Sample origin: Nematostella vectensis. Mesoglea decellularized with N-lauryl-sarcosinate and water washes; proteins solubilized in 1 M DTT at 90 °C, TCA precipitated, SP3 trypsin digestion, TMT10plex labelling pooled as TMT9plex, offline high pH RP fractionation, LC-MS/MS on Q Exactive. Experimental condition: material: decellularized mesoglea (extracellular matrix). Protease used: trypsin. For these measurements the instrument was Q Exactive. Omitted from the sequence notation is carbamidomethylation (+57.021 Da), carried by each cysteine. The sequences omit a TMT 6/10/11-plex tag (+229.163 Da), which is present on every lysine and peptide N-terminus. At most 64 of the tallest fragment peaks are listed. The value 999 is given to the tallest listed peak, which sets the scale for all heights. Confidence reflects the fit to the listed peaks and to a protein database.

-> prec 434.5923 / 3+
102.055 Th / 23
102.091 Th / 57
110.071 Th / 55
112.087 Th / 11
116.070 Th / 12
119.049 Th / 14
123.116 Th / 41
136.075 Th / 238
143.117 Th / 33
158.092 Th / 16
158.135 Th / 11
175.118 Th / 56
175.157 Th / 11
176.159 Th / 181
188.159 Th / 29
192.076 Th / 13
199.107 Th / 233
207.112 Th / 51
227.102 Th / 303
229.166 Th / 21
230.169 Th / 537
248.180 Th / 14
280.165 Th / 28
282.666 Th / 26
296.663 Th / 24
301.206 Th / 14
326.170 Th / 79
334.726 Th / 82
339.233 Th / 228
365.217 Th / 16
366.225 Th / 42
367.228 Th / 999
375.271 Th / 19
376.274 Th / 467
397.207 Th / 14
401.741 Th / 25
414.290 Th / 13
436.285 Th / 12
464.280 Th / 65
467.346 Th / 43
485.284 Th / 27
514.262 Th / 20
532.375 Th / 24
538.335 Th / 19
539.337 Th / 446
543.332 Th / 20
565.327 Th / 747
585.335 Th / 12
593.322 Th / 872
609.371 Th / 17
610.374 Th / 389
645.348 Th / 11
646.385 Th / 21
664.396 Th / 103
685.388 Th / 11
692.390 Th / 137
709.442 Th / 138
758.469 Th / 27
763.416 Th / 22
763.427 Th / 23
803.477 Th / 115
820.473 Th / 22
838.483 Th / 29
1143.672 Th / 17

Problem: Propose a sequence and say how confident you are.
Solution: HPEVAYK, probability 99%

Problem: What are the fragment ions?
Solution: 102.055 -> imm(E); 110.071 -> imm(H); 136.075 -> imm(Y); 199.107 -> internal PE-CO; 227.102 -> internal PE; 230.169 -> whole tag; 280.165 -> y_5+++; 326.170 -> internal PEV; 339.233 -> a_1; 367.228 -> b_1; 376.274 -> y_1; 397.207 -> internal PEVA; 436.285 -> a_2; 464.280 -> b_2; 539.337 -> y_2; 565.327 -> a_3; 593.322 -> b_3; 610.374 -> y_3; 664.396 -> a_4; 692.390 -> b_4; 709.442 -> y_4; 763.427 -> b_5; 820.473 -> y_5-H2O; 838.483 -> y_5